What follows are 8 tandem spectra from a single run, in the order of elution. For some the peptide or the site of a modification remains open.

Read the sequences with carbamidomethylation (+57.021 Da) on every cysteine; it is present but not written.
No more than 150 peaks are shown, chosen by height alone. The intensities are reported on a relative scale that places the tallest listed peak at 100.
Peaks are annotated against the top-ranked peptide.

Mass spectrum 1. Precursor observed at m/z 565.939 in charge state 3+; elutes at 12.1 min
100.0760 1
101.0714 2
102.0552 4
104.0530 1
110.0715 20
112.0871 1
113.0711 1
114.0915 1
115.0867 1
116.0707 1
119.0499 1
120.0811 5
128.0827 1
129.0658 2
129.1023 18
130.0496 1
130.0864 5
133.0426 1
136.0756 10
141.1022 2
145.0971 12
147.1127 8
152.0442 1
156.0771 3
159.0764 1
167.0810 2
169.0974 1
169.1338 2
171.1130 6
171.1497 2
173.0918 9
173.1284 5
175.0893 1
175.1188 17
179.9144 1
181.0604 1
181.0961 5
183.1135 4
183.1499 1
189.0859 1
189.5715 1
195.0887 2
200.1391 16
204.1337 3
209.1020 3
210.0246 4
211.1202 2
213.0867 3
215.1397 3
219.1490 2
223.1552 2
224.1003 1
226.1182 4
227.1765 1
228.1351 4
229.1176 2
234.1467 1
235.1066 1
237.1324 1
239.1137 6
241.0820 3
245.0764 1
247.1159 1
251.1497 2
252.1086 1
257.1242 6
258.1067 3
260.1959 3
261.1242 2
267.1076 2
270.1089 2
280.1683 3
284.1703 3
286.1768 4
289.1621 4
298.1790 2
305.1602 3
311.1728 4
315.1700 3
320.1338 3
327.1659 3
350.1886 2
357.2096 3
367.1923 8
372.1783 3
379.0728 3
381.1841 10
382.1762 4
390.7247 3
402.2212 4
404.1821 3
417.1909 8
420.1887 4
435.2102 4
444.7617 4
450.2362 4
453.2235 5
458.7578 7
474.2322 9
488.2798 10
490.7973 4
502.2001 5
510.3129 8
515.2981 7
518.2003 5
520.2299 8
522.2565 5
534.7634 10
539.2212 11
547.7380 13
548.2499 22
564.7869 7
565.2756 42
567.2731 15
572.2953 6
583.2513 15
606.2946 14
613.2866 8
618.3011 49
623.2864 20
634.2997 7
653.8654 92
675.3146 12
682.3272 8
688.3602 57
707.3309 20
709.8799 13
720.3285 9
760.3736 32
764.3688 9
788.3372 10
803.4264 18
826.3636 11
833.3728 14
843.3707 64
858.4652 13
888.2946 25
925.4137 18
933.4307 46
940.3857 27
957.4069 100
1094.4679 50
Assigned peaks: -
Peptide: unidentified

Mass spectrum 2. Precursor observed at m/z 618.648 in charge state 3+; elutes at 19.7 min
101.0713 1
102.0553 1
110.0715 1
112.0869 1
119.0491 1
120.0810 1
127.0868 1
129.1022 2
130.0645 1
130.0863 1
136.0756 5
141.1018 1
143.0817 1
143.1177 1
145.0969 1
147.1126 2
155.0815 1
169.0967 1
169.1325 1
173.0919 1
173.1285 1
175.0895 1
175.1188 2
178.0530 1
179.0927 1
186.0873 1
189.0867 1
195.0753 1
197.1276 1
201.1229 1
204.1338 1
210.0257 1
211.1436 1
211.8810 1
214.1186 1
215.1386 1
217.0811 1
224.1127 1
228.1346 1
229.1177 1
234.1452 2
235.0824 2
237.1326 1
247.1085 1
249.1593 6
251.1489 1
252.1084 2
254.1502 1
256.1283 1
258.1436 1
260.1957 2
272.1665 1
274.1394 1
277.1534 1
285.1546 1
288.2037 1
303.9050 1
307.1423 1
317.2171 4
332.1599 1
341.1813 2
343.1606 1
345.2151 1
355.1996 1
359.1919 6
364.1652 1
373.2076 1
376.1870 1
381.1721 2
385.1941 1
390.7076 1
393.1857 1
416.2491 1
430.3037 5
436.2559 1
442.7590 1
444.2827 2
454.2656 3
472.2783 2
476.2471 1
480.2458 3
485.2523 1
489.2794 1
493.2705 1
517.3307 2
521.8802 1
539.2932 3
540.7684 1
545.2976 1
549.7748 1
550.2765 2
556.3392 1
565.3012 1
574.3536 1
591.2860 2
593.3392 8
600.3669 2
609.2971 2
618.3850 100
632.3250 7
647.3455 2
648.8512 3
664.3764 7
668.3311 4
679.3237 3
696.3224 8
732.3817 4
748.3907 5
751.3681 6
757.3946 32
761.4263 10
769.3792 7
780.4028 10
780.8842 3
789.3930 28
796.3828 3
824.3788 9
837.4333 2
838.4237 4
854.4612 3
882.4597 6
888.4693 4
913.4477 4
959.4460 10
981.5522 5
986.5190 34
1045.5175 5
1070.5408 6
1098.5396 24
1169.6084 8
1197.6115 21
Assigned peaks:
- immonium E, 102.0553
- immonium R-NH3, 112.0869
- y1-H2O, 129.1022
- y1-NH3, 130.0863
- immonium Y, 136.0756
- y1, 147.1126
- y2, 234.1452
- a2, 249.1593
- b2, 277.1534
- y3, 381.1721
- y4-CH4SO, 416.2491
- y4, 480.2458
- int PIRGD, 539.2932
- y5-H2O, 591.2860
- y5, 609.2971
- y6-CH4SO, 632.3250
- int PIRGDE, 668.3311
- b12-NH3++, 679.3237
- y6, 696.3224
- y14-CH4SO++, 757.3946
- y14-H2O++, 780.4028
- y14-NH3++, 780.8842
- y14++, 789.3930
- b9, 1045.5175
Peptide: IYPIRGDETISEVM[Oxidation]SK [0.90]
Elemental formula: C80H132N20O28S; Explained intensity: 26%; Protein: LysM domain-containing protein (PPAR00522_LOCUS1652, A0A7S0UNS3); Position in protein: 113-128

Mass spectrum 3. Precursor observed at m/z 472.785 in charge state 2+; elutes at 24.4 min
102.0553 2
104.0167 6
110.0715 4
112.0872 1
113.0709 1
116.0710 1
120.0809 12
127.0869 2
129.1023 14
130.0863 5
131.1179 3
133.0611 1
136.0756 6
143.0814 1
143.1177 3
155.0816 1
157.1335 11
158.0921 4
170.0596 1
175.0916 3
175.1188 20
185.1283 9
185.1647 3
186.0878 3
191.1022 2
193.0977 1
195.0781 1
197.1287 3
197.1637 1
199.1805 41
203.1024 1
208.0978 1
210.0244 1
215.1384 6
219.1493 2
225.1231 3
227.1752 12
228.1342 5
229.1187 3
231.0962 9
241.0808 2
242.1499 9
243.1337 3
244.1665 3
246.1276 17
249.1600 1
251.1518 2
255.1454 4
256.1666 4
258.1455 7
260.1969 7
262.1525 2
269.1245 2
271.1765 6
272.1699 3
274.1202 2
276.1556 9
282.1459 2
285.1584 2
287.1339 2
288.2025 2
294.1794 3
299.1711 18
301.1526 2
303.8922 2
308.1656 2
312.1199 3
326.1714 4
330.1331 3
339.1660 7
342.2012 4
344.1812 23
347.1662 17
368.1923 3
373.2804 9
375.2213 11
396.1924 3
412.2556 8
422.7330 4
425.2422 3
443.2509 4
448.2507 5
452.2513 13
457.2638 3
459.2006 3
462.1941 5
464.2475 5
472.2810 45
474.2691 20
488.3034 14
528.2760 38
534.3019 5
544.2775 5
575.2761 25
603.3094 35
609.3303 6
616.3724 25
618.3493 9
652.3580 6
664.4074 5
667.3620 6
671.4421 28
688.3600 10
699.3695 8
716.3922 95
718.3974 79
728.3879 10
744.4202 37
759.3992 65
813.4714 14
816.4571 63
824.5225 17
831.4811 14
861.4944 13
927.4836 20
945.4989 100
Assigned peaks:
- immonium E, 102.0553
- y1-H2O, 129.1023
- y1-NH3, 130.0863
- a2, 199.1805
- b2, 227.1752
- y2-H2O, 258.1455
- y2, 276.1556
- y3, 375.2213
- b4, 457.2638
- y4, 488.3034
- y6, 718.3974
- y7-H2O, 813.4714
- y7, 831.4811
Peptide: LLTELVEK [0.70]

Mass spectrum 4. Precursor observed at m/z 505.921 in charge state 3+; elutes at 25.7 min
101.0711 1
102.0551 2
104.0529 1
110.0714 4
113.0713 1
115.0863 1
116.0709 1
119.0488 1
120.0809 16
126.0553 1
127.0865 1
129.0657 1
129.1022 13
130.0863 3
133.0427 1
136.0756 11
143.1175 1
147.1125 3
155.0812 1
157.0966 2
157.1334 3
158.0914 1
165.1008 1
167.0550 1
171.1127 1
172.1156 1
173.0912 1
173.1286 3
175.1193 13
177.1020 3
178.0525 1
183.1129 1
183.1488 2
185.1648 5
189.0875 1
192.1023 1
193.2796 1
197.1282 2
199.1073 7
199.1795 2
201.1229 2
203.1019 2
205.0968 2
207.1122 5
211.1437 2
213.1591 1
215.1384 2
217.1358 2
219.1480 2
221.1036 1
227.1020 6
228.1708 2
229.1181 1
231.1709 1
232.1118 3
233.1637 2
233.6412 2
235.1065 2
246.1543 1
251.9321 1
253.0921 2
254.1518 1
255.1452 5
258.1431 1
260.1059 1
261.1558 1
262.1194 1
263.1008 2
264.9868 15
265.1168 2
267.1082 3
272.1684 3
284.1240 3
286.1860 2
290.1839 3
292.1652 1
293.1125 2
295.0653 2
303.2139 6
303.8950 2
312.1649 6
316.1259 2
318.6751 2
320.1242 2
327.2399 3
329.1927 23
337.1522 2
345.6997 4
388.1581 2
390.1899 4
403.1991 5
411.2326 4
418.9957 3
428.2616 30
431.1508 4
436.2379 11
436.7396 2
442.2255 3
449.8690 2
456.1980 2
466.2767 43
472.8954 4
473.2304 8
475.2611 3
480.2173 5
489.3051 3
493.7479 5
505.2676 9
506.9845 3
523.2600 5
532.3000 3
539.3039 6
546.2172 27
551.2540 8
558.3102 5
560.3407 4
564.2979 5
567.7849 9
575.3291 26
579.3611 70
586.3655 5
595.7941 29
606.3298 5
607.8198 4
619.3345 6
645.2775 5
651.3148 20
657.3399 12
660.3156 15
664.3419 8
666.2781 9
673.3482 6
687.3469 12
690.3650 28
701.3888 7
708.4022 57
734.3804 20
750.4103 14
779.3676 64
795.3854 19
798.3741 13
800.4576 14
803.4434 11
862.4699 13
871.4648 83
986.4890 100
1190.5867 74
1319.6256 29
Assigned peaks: -
Peptide: not identified

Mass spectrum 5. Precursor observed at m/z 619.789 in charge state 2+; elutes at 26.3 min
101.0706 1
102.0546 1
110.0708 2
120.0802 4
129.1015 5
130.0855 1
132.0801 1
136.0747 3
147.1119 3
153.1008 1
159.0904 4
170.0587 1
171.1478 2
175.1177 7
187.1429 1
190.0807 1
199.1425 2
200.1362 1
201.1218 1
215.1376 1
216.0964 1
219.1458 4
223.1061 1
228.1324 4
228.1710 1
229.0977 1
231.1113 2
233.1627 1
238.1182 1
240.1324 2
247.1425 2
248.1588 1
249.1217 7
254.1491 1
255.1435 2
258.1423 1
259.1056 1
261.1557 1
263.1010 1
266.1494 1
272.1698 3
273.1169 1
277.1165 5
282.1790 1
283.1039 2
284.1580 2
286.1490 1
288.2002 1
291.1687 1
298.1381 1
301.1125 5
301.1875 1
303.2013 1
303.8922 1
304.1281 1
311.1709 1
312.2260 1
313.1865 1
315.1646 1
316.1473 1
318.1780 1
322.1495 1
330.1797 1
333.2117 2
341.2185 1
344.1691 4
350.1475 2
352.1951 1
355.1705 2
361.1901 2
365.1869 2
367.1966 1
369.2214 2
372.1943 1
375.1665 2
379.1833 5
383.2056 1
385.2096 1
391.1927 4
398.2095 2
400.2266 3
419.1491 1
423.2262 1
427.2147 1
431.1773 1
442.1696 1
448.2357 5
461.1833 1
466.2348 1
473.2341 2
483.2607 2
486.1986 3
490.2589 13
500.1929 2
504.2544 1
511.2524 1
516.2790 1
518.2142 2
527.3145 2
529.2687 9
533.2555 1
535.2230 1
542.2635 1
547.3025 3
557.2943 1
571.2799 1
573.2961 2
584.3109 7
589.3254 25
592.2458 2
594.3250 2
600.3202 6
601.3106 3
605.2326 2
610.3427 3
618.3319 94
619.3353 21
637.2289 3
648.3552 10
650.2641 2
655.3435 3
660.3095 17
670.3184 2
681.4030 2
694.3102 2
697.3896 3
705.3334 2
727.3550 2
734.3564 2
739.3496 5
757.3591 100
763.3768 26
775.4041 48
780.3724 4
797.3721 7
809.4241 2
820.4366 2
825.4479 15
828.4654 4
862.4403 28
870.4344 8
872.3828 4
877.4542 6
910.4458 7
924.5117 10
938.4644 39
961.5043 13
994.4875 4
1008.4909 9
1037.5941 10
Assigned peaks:
- immonium Q, 101.0706
- immonium Y, 136.0747
- immonium W, 159.0904
- y1, 175.1177
- a3, 273.1169
- b3-H2O, 283.1039
- int VTD-H2O, 298.1381
- b3, 301.1125
- int VTD, 316.1473
- y3, 391.1927
- y4-NH3, 473.2341
- y4, 490.2589
- int GQYW, 535.2230
- y5, 589.3254
- y6, 775.4041
- y7, 938.4644
Peptide: DGQYWVVTDR [0.95]
Elemental formula: C55H79N15O18; Explained intensity: 20%; Protein: 1-(5-phosphoribosyl)-5-[(5-phosphoribosylamino)methylideneamino] imidazole-4-carboxamide isomerase HISN3, chloroplastic (PPAR00522_LOCUS1369, A0A7S0YA08); Position in protein: 183-192
Probably mixed in: WGKPSVTNLDPMEQPR/3 at m/z 618.97, with y2 272.1698, y3 400.2266, y4 529.2687, y5 660.3095, y6 757.3591, y7 872.3828

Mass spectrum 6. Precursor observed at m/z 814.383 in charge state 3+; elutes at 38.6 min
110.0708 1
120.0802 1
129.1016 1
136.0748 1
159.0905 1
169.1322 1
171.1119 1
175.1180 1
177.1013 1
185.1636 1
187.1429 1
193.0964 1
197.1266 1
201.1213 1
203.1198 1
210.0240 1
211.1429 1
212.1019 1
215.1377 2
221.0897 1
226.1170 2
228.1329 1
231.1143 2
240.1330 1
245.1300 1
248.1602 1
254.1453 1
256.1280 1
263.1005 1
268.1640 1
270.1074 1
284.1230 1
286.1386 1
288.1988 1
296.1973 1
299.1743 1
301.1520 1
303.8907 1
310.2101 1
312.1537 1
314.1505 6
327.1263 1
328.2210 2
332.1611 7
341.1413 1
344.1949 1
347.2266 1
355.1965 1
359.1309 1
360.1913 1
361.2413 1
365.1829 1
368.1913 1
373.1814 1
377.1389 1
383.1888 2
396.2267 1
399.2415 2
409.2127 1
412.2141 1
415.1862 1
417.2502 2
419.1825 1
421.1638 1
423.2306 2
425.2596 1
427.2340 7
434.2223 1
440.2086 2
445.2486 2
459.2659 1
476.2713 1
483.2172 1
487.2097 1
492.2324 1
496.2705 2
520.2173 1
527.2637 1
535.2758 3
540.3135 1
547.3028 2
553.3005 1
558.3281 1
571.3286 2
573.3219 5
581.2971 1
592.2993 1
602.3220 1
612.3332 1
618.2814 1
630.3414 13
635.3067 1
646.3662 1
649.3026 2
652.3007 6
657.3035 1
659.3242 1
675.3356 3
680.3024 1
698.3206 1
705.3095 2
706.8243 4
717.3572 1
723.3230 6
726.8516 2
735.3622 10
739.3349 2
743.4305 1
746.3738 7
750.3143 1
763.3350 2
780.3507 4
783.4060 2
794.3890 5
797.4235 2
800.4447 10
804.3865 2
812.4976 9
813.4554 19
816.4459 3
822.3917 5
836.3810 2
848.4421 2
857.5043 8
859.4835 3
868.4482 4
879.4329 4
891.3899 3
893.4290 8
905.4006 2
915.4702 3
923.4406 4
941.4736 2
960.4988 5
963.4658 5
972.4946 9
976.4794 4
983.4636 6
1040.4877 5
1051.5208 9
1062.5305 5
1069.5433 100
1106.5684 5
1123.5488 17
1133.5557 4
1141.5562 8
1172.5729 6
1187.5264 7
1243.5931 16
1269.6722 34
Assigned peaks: -
Peptide: no reliable match

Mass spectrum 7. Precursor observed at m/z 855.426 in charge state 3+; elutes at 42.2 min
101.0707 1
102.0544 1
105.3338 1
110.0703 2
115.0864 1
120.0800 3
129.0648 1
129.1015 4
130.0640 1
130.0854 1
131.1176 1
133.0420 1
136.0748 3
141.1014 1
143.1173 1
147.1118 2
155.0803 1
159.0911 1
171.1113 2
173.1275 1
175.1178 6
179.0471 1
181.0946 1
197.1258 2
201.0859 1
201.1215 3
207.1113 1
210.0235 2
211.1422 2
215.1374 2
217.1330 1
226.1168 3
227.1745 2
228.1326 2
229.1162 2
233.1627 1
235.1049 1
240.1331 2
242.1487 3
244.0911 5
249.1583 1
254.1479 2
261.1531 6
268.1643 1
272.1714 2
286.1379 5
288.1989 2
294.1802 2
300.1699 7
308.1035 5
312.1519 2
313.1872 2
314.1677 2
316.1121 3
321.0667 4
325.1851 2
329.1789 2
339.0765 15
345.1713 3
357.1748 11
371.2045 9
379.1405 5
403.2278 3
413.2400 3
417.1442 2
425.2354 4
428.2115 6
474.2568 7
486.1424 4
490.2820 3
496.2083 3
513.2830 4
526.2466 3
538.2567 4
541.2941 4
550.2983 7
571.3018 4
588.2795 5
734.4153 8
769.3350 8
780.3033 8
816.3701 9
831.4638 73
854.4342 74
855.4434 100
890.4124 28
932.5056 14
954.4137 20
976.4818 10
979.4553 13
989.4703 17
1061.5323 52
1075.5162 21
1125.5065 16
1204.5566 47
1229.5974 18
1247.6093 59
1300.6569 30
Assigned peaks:
- immonium E, 102.0544
- immonium F, 120.0800
- y1, 175.1178
- int GAD, 244.0911
- int ADE, 316.1121
- int IASG, 329.1789
- y3, 403.2278
- b13++, 538.2567
- y4, 550.2983
- y6, 734.4153
- y7, 831.4638
- y8, 932.5056
- b13, 1075.5162
- b14, 1204.5566
- y11-H2O, 1229.5974
- y11, 1247.6093
Peptide: KIASGFGGGGGADEIGEETPAIFLDR [0.90]
Elemental formula: C112H174N30O39; Explained intensity: 32%; Protein: Bacterial surface antigen (D15) domain-containing protein (PPAR00522_LOCUS9317, A0A7S0UV98); Position in protein: 214-239

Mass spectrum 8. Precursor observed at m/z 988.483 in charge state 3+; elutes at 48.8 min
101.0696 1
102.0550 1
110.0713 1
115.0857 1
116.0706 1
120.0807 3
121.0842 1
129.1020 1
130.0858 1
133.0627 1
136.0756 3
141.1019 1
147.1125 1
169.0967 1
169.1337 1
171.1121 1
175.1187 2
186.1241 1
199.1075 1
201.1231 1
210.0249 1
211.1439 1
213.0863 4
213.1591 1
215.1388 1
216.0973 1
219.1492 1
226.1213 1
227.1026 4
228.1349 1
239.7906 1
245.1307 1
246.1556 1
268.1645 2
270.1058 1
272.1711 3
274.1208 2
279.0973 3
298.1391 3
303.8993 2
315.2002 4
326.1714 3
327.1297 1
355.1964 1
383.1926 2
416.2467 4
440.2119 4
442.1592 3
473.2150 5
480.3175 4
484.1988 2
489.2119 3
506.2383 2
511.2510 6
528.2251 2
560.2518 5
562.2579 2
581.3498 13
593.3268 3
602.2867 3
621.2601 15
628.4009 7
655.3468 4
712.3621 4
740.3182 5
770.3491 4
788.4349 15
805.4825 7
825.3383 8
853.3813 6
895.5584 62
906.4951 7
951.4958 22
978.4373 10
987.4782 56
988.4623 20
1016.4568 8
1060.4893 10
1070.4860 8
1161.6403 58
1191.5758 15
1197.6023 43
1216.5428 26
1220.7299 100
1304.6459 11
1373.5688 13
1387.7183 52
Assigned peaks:
- immonium Q, 101.0696
- immonium E, 102.0550
- immonium F, 120.0807
- immonium F isotope, 121.0842
- y1-H2O, 129.1020
- y1-NH3, 130.0858
- immonium Y, 136.0756
- y1, 147.1125
- y2-NH3, 201.1231
- int PAV, 268.1645
- b2, 279.0973
- int PEA, 298.1391
- y3, 315.2002
- int PDI, 326.1714
- y4, 416.2467
- b3, 442.1592
- int PFNN, 473.2150
- int PAVLV, 480.3175
- int PEATE, 528.2251
- int PDIPAV, 593.3268
- y6, 628.4009
- y9, 895.5584
- y12, 1220.7299
Peptide: YDYSQSPFNNPEATEPDIPAVLVTPAK [0.85]
Elemental formula: C134H199N31O45; Explained intensity: 30%; Protein: Uncharacterized protein (PPAR00522_LOCUS3361, A0A7S0UUM7); Position in protein: 588-614

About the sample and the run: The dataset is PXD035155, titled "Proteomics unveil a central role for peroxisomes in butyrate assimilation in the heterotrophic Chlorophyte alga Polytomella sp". Material from Polytomella sp. SAG 198.80 was analysed. Sample conditions: strain: SAG 198.80; material: cells; medium: HAP medium with acetate (1 gC/L); time: exponential growth phase. The digesting enzyme was trypsin. Recorded on Q Exactive HF.